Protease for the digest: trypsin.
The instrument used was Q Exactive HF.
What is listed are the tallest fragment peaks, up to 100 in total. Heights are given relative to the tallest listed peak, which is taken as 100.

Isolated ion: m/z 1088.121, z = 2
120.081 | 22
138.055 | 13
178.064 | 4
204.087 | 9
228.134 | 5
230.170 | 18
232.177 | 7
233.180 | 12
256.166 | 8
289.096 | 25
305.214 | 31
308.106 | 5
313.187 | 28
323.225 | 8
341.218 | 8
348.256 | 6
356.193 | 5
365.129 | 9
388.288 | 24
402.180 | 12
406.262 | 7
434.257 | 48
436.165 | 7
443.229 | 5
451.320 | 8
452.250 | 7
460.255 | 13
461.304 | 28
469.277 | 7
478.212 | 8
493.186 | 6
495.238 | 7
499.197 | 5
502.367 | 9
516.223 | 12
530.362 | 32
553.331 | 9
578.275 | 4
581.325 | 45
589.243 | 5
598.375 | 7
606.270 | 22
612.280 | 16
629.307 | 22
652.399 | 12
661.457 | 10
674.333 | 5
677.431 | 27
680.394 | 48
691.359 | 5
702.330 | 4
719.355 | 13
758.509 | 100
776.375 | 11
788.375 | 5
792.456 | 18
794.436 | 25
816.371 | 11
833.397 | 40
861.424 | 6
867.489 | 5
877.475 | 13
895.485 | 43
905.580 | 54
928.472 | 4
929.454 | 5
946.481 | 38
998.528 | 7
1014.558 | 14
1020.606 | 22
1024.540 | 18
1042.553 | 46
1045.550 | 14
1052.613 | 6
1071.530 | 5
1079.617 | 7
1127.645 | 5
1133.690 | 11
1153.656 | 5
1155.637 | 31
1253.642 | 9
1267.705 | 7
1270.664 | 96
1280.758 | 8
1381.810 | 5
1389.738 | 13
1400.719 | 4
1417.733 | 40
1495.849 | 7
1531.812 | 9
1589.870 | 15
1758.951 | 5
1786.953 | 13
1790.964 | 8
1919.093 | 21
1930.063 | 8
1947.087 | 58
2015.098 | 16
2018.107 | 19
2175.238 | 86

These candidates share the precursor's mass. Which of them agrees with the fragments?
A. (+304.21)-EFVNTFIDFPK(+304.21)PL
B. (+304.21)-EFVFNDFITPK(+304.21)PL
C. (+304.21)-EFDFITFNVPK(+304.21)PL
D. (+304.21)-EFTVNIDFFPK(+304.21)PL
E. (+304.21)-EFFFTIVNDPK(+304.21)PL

Choice A ((+304.21)-EFVNTFIDFPK(+304.21)PL). The matched b and y ions number 18 for A, 8 for B, 6 for C, 10 for D and 6 for E.

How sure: secure
Peak labels: 120.081 immonium F, 305.214 tag ion, 406.262 a1, 434.257 b1, 502.367 int. PK(+304.21)-CO, 530.362 int. PK(+304.21), 553.331 a2, 581.325 b2, 652.399 a3, 661.457 y3, 677.431 int. FPK(+304.21), 680.394 b3, 758.509 y4, 792.456 int. DFPK(+304.21), 794.436 b4, 867.489 a5, 877.475 b5-H2O, 895.485 b5, 905.580 y5, 1014.558 a6, 1020.606 y6, 1024.540 b6-H2O, 1042.553 b6, 1079.617 prec-NH3++, 1127.645 a7, 1133.690 y7, 1155.637 b7, 1253.642 b8-NH3, 1270.664 b8, 1280.758 y8, 1381.810 y9, 1389.738 a9, 1417.733 b9, 1495.849 y10, 1919.093 a11, 1930.063 b11-NH3, 1947.087 b11, 2175.238 prec